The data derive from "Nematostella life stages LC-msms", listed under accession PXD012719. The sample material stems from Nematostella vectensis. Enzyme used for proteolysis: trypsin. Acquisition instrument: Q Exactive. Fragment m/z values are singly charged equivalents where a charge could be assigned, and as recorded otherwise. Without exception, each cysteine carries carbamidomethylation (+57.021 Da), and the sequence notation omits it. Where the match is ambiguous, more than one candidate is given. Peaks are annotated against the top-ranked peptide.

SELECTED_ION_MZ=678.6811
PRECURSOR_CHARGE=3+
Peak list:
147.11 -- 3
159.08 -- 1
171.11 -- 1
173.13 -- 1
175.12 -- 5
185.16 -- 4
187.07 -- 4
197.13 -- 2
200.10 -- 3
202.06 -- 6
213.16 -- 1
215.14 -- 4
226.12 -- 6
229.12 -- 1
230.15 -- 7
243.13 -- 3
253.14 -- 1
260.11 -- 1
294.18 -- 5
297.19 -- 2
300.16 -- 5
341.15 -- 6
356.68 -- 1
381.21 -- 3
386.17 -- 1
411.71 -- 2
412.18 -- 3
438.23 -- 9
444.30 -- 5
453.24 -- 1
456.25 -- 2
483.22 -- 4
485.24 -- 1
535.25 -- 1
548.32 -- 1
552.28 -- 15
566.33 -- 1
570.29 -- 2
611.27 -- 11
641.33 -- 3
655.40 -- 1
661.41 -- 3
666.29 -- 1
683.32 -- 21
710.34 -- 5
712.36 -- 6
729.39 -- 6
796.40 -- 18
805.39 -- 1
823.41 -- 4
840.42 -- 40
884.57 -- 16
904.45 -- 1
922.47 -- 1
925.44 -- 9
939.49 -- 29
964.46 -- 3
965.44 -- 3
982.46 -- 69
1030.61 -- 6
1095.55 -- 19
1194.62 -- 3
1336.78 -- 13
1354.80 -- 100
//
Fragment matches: 147.11 -> y1 +K; 294.18 -> y2 +F; 381.21 -> y3 +S; 438.23 -> y4 +G; 552.28 -> y5 +N; 683.32 -> y6 +M; 796.40 -> y7 +L; 925.44 -> y8 +E; 982.46 -> y9 +G; 1095.55 -> y10 +L; 1194.62 -> y11 +V; 230.15 -> b2 +TK; 570.29 -> b5 +PQD; 712.36 -> b7 +AA; 356.68 -> b7 2+; 840.42 -> b8 +Q; 939.49 -> b9 +V; 535.25 -> y5-NH3; 666.29 -> y6-NH3; 964.46 -> y9-H2O; 965.44 -> y9-NH3; 483.22 -> y9-NH3 2+; 411.71 -> b8-H2O 2+; 159.08 -> internal-DA-CO; 171.11 -> internal-LG; 185.16 -> internal-VL-CO; 187.07 -> internal-DA; 200.10 -> internal-AQ; 213.16 -> internal-VL; 215.14 -> internal-EL-CO; 226.12 -> internal-PQ; 243.13 -> internal-EL; 300.16 -> internal-LGE; 341.15 -> internal-PQD; 386.17 -> internal-QDAA; 412.18 -> internal-PQDA; 611.27 -> internal-PQDAAQ
Candidates:
#1 TKPQDAAQVLGELMNGSFK [0.99]
Chemical formula: C88H144N24O29S
Precursor mass error: -1.8 ppm
Bond coverage: 14 of 18
From protein: N-acetylgalactosamine kinase (NEMVEDRAFT_v1g197607, A7RIH5)
Organism: Nematostella vectensis